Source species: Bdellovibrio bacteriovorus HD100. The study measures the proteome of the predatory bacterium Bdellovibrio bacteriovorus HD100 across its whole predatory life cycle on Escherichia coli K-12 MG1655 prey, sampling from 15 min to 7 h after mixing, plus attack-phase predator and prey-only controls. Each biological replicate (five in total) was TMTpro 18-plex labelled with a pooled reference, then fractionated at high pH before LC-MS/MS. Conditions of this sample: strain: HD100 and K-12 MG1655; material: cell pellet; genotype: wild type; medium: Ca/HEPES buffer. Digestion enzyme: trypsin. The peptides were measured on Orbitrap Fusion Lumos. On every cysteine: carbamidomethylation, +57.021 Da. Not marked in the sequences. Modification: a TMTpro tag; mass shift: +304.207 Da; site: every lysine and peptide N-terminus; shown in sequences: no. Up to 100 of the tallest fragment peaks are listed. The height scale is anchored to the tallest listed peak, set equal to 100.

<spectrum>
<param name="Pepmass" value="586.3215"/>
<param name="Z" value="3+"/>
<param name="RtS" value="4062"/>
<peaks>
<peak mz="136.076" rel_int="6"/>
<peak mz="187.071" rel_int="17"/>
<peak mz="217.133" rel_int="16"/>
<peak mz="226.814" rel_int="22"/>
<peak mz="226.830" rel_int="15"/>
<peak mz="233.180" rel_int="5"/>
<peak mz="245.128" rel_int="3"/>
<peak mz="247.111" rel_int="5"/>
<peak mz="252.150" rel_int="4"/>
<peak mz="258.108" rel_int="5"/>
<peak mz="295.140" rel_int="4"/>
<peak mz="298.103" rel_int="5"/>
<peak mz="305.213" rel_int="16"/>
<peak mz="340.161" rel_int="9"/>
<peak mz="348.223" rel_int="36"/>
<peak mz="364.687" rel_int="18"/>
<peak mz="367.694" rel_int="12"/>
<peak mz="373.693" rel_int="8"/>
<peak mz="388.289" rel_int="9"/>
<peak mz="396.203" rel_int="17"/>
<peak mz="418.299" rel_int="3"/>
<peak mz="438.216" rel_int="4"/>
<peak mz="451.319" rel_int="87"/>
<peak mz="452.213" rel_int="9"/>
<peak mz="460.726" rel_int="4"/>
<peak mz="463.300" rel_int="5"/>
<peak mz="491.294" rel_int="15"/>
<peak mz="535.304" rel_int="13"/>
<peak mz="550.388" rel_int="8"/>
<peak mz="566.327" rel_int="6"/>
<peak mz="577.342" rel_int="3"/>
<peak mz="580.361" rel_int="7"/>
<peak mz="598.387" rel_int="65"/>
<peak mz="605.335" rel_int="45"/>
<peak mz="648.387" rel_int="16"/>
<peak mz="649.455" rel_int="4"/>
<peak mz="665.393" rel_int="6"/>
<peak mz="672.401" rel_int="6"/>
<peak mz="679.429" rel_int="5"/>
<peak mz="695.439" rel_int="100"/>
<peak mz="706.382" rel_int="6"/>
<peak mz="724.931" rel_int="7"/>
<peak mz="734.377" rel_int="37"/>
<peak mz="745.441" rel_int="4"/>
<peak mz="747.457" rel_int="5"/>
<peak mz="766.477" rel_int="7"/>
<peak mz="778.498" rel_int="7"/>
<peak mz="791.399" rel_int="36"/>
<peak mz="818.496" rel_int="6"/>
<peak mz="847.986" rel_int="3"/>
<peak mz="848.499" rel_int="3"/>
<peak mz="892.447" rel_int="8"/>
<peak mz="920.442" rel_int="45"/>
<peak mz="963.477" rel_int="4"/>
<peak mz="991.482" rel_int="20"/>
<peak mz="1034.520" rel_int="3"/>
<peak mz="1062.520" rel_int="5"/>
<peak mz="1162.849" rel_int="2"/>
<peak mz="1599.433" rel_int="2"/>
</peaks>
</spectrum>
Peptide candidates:
1) WNEGEAAPFK	secure, 99%
PTMs: only the fixed ones | Molecular formula: C69[13C]14H123N15[15N]4O22 | Cleavages seen: 9 of 9 | Source protein: Fido domain-containing protein (Bd2033, Q6MLH7) | Residues: 125-134 | Protein's organism: Bdellovibrio bacteriovorus | Measured neutral mass: 1755.943 Da | Order not fixed by the main ion series: none
Peaks accounted for: 187.07 = internal EG, 217.13 = internal PF-28, 245.13 = internal PF, 258.11 = internal GEA, 305.21 = intact tag, 348.22 = y3^2+, 451.32 = y1, 463.30 = a1, 491.29 = b1, 577.34 = a2, 598.39 = y2, 605.34 = b2, 695.44 = y3, 706.38 = a3, 734.38 = b3, 766.48 = y4, 791.40 = b4, 892.45 = a5, 920.44 = b5, 963.48 = a6, 991.48 = b6, 1034.52 = a7, 1062.52 = b7